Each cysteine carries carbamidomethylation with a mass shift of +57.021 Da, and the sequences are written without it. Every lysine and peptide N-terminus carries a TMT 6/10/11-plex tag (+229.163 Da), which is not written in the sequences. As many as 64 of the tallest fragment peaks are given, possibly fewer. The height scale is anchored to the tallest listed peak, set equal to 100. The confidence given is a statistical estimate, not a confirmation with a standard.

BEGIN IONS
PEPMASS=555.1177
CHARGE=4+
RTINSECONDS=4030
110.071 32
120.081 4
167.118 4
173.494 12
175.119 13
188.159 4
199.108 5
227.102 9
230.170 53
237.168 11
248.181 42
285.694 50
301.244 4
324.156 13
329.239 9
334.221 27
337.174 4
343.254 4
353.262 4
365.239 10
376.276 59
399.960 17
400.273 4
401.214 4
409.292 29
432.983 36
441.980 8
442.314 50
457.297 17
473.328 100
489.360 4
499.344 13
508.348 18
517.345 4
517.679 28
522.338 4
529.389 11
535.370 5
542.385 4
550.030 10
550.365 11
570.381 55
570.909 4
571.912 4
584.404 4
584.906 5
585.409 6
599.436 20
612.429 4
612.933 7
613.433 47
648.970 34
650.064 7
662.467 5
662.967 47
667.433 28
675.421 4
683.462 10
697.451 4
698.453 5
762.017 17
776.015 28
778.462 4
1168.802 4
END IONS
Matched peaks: y1 +K (376.276), y2 +P (473.328), y2^2 (237.168), y3 +P (570.381), y3^2 (285.694), y4 +P (667.433), y4^2 (334.221), b1 +I (343.254), b3^2 +KK (529.389), b3^3 (353.262), b5^2 +PA (613.433), b5^3 (409.292), b6^2 +V (662.967), b6^3 (442.314), b8^2 +PE (776.015), b8^3 (517.679), b9^3 +P (550.030), y5-H2O (778.462), internal-PE-CO (199.108), internal-PE (227.102), internal-PEP (324.156), tag ion (230.170), b9^3+i (550.365)
Sequence: IKKPAVPEPPPK (confidence 99%)
Molecular formula: C94[13C]16H185N19[15N]4O23 | Calculated mass: 2216.4432 Da | Mass error: -0.7 ppm | Explained intensity: 62% | Bonds covered: 8 of 11 | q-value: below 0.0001 | Neutral mass: 2216.442 Da

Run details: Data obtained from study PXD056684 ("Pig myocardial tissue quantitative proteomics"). The sample analysed here came from Sus scrofa domesticus. Recorded for this sample: strain: Large White; material: myocardial tissue. Proteins were subjected to digestion with trypsin. MS2 spectra: HCD, acquired on Orbitrap Fusion.